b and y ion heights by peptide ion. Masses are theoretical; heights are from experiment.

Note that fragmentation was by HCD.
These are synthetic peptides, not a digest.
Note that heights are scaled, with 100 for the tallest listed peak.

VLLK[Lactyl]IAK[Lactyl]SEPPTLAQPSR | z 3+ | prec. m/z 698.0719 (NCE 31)
```text
    (175.119 18) (y(1))
    (213.160 10) (b(2))
    (244.135 3) (y(4)^2)
    (262.151 4) (y(2))
    (320.226 1) (b(5)^2)
    (326.244 4) (b(3))
    (359.204 20) (y(3))
    (435.246 18) (y(8)^2)
    (483.772 100) (y(9)^2)
    (487.262 8) (y(4))
    (526.360 12) (b(4))
    (558.299 19) (y(5))
    (639.444 6) (b(5))
    (671.383 5) (y(6))
    (710.481 5) (b(6))
    (772.431 7) (y(7))
    (869.484 31) (y(8))
    (910.597 7) (b(7))
    (966.537 34) (y(9))
    (997.629 2) (b(8))
    (1095.579 5) (y(10))
    (1126.672 3) (b(9))
    (1182.611 1) (y(11))
```

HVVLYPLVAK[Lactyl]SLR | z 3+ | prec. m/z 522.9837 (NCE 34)
```text
    (175.119 26) (y(1))
    (237.135 13) (b(2))
    (288.179 3) (y(4)^2)
    (288.203 7) (y(2))
    (336.203 14) (b(3))
    (355.205 8) (b(6)^2)
    (375.235 17) (y(3))
    (449.287 34) (b(4))
    (478.300 4) (y(8)^2)
    (575.351 29) (y(4))
    (612.350 100) (b(5))
    (646.388 86) (y(5))
    (745.457 82) (y(6))
    (822.487 21) (b(7))
    (858.541 18) (y(7))
    (955.594 12) (y(8))
```

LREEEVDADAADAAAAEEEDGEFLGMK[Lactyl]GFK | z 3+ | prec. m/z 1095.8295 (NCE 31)
```text
    (147.113 44) (y(1))
    (270.192 4) (b(2))
    (294.181 12) (y(2))
    (351.203 56) (y(3))
    (370.194 3) (y(6)^2)
    (436.211 8) (b(7)^2)
    (471.730 4) (b(8)^2)
    (528.278 11) (b(4))
    (529.243 17) (b(9)^2)
    (551.319 39) (y(4))
    (564.762 16) (b(10)^2)
    (593.302 1) (y(10)^2)
    (600.281 22) (b(11)^2)
    (657.320 14) (b(5))
    (657.794 47) (b(12)^2)
    (682.359 20) (y(5))
    (693.313 46) (b(13)^2)
    (715.337 1) (y(12)^2)
    (728.831 33) (b(14)^2)
    (739.381 100) (y(6))
    (756.389 16) (b(6))
    (764.350 20) (b(15)^2)
    (799.868 8) (b(16)^2)
    (844.380 6) (y(14)^2)
    (852.465 34) (y(7))
    (871.416 27) (b(7))
    (879.898 4) (y(15)^2)
    (915.417 6) (y(16)^2)
    (928.911 4) (b(18)^2)
    (942.453 13) (b(8))
    (950.935 1) (y(17)^2)
    (986.454 1) (y(18)^2)
    (993.432 1) (b(19)^2)
    (999.533 58) (y(8))
    (1043.967 2) (y(19)^2)
    (1057.480 22) (b(9))
    (1079.486 2) (y(20)^2)
    (1128.517 29) (b(10))
    (1143.978 3) (b(22)^2)
    (1185.597 23) (y(10))
    (1199.554 7) (b(11))
    (1217.512 2) (b(23)^2)
    (1265.550 5) (y(24)^2)
    (1300.624 24) (y(11))
    (1314.581 18) (b(12))
    (1385.618 18) (b(13))
    (1429.667 27) (y(12))
    (1456.655 25) (b(14))
    (1508.648 1) (y(28)^2)
    (1527.692 19) (b(15))
    (1558.709 23) (y(13))
    (1598.729 7) (b(16))
    (1687.752 12) (y(14))
    (1727.772 3) (b(17))
    (1758.789 10) (y(15))
    (1829.826 3) (y(16))
    (1856.814 1) (b(18))
    (1900.863 1) (y(17))
```

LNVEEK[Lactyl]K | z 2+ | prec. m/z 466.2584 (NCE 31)
```text
    (147.113 15) (y(1))
    (228.134 100) (b(2))
    (327.203 8) (b(3))
    (347.229 42) (y(2))
    (352.695 4) (y(5)^2)
    (393.206 3) (b(6)^2)
    (409.716 1) (y(6)^2)
    (456.245 1) (b(4))
    (476.271 37) (y(3))
    (585.288 1) (b(5))
    (605.314 67) (y(4))
    (704.383 91) (y(5))
    (818.425 58) (y(6))
```